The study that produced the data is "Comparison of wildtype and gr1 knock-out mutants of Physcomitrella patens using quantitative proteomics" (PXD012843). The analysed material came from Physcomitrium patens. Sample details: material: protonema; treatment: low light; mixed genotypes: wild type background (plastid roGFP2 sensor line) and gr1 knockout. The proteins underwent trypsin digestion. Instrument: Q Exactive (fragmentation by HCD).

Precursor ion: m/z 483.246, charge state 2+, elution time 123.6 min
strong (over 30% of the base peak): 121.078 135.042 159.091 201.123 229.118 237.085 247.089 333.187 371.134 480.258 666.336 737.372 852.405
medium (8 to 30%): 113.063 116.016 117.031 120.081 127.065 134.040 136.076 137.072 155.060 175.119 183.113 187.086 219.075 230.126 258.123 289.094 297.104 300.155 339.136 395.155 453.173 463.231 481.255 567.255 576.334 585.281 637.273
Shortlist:
  IDAWFGTR (99%)
Monoisotopic mass: 964.4767 Da | Intensity explained: 51% | Cleavages seen: 6 of 7 | Source protein: Large ribosomal subunit protein uL6 alpha-beta domain-containing protein (LOC112292998, A9TUQ5) | Observed mass: 964.477 Da
Peak assignments:
ion	m/z
y1 +R	175.119
y3 +GT	333.187
y4 +F	480.258
y5 +W	666.336
y6 +A	737.372
y7 +D	852.405
b2 +ID	229.118
b3 +A	300.155
y4-17	463.231
a2	201.123
internal AW	258.123
Imm-F	120.081
Imm-W	159.091